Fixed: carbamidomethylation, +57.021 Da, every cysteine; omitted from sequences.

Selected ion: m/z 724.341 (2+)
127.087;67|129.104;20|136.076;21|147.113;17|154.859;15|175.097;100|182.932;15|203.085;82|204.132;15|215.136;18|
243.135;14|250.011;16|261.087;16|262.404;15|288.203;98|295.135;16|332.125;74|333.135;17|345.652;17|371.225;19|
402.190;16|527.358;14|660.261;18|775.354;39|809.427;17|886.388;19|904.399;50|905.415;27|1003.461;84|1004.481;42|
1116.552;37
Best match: AMEIVENEEDLR (0.99)
Mods: none
Formula: C59H98N16O24S
Monoisotopic mass: 1446.6661 Da
Cleavages seen: 6 of 11
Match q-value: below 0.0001
Organism: Streptococcus pneumoniae
Observed mass: 1446.667 Da
Residues whose order the peaks leave open: A1-M2, N7-D10, L11-R12
Ion assignments: b2 (203.085), int. EI (243.135), y2 (288.203), b3 (332.125), y6 (775.354), y7-H2O (886.388), y7 (904.399), y8 (1003.461), y9 (1116.552)

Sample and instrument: The study covers Streptococcus pneumoniae TIGR4 and Streptococcus pneumoniae D39. Filtered lysates separated on Superdex 75 SEC; fractions 4-5 concentrated (10 kDa cutoff), run on 12% SDS-PAGE, Coomassie-stained bands excised and trypsin-digested; LC-MS/MS on Q Exactive HF. Experimental condition: strain: TIGR4; genotype: wild type; material: cell lysate; extract: size-exclusion fractions 4-5, >10 kDa, SDS-PAGE band. Protease used: trypsin. These spectra were measured on Q Exactive HF.